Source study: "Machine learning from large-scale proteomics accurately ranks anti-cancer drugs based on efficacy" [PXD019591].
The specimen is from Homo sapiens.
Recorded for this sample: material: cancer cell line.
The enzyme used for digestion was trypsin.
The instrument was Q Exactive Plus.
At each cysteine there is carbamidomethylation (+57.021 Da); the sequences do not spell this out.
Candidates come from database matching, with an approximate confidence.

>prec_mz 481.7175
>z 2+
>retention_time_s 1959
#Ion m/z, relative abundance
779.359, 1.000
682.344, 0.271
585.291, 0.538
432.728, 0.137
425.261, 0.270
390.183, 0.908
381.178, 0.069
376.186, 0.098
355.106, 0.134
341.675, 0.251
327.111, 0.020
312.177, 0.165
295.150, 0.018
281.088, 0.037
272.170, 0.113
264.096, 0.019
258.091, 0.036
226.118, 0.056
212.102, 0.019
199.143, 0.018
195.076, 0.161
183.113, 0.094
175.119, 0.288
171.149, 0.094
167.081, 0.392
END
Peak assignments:
175.119: y1
183.113: b2-H3PO4
258.091: int(PC)
281.088: b2
295.150: y2-NH3
312.177: y2
341.675: y5++
376.186: y6-H3PO4++
425.261: y3
432.728: precursor-H3PO4++
585.291: y4
682.344: y5
Top candidate: LS(ph)PCLHR (99%)
Modifications: phosphorylation on S2; Chemical formula: C37H64N13O13PS; Precursor mass error: -0.0 ppm; Bond coverage: 5 of 6; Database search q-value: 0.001; Protein: Protein FAM117A (FAM117A, Q9C073); Position in protein: 206-212; Protein's organism: Homo sapiens; Precursor neutral mass: 961.420 Da